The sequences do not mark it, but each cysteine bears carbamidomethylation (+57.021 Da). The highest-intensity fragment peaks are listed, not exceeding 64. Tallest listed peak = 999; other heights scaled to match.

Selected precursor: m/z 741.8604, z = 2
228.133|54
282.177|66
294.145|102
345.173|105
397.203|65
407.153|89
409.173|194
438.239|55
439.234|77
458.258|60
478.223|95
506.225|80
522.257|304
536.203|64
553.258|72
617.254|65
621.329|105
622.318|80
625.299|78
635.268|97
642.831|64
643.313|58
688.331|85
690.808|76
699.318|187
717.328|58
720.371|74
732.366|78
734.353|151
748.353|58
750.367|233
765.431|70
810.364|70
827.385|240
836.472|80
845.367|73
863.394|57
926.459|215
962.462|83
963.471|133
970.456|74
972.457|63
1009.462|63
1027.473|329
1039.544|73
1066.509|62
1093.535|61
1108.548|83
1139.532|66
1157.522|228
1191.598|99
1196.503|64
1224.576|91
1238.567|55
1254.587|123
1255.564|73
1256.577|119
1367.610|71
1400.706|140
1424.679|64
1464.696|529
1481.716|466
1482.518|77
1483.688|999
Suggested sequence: QVVEGGYEVLN(+0.98)M(+15.99)K 99%
Modifications: deamidation on N11 and oxidation on M12; Precursor mass error: -0.6 ppm; Explained intensity: 25%; Bonds covered: 8 of 12; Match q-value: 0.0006; Protein: L-lactate dehydrogenase C chain (Ldhc, P00342); Location: 233-245; Taxon: Mus musculus
Ions assigned: 1027.473 = y9+; 522.257 = y4+; 750.367 = y6+; 409.173 = y3+; 963.471 = y9-CH4SO+; 345.173 = y3-CH4SO+; 621.329 = y5+; 294.145 = y2+; 407.153 = int EGGY; 970.456 = y8+; 845.367 = b8-NH3+; 553.258 = b6-NH3+; 1009.462 = y9-H2O+; 458.258 = y4-CH4SO+; 228.133 = b2+

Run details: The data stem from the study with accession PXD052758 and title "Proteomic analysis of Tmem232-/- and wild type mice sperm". The specimen is from Mus musculus. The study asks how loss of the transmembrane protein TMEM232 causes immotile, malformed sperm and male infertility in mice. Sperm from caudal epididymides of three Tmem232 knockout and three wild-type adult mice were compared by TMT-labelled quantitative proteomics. Sperm lysed in 8 M urea with protease inhibitors, sonicated, BCA-quantified, trypsin-digested, TMT-labelled; UPLC coupled to timsTOF Pro; MaxQuant search against UniProt mouse. Sample details: material: sperm from caudal epididymis; time: 8 weeks old; multiplexed genotypes: Tmem232 knockout and wild type. Proteins were digested with trypsin. Which instrument? timsTOF Pro. Fragments with a clear isotope pattern were recalculated as singly charged ions.